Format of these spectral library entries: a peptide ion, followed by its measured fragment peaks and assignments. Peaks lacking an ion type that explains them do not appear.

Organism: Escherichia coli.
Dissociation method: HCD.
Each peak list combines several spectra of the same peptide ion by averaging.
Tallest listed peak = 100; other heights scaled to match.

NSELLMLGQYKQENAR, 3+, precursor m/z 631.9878
	136.077  59 "imm. Y"
	143.119  12 "int LG-28"
	171.114  22 "int LG"
	174.089  38 "a2"
	175.120  53 "y1"
	184.073  11 "b2-18"
	185.057  16 "b2-17"
	189.088  16 "int SE-28"
	199.073  6 "int SE-18"
	199.182  14 "int LL-28"
	202.084  70 "b2"
	215.141  25 "int EL-28"
	217.083  17 "int SE"
	227.177  19 "int LL"
	243.135  17 "int EL"
	246.158  7 "y2"
	299.173  11 "int LGQ"
	312.157  7 "int SEL-18"
	313.117  23 "b3-18"
	314.100  17 "b3-17"
	330.168  11 "int SEL"
	331.128  46 "b3"
	356.219  13 "int ELL"
	360.201  14 "y3"
	427.186  11 "b4-17"
	444.212  13 "b4"
	489.243  21 "y4"
	510.255  10 "y8-17(2+)"
	547.276  57 "y9(2+)"
	603.819  67 "y10(2+)"
	617.305  41 "y5"
	660.829  9 "y11-17(2+)"
	669.340  100 "y11(2+)"
	717.370  15 "y12-17(2+)"
	725.883  95 "y12(2+)"
	745.398  37 "y6"
	782.426  50 "y13(2+)"
	837.939  10 "y14-18(2+)"
	838.437  12 "y14-17(2+)"
	846.946  24 "y14(2+)"
	890.458  13 "y15(2+)"
	908.463  45 "y7"
	1036.522  14 "y8"
	1093.545  72 "y9"
	1206.631  33 "y10"
	1337.671  17 "y11"
How sure: confident, 99%

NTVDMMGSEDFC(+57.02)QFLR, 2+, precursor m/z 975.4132
	173.128  3 "int TV-28"
	175.119  24 "y1"
	188.103  29 "a2"
	198.087  32 "b2-18"
	201.123  4 "int TV"
	215.102  4 "int VD"
	216.098  60 "b2"
	219.080  3 "int DM-28"
	247.074  4 "int DM"
	288.202  10 "y2"
	297.155  24 "b3-18"
	298.139  6 "b3-17"
	315.166  11 "b3"
	316.150  11 "int TVD"
	346.142  6 "int VDM"
	412.181  13 "b4-18"
	413.165  12 "b4-17"
	430.193  38 "b4"
	435.271  11 "y3"
	543.222  10 "b5-18"
	561.232  10 "b5"
	563.329  8 "y4"
	723.359  11 "y5"
	870.428  29 "y6"
	985.455  20 "y7"
	1114.496  16 "y8"
	1201.529  23 "y9"
	1240.539  4 "y10-18"
	1258.551  100 "y10"
	1389.591  47 "y11"
	1520.631  23 "y12"
	1635.658  44 "y13"
	1734.721  8 "y14"
How sure: confident, 99%

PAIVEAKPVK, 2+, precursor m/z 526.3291
	129.101  46 "y1-18"
	141.100  42 "a2"
	147.111  39 "y1"
	169.095  100 "b2"
	282.178  47 "b3"
	343.233  36 "y3"
	542.364  26 "y5"
	671.401  41 "y6"
	770.473  78 "y7"
	883.556  47 "y8"
	954.593  28 "y9"
How sure: confident, 99%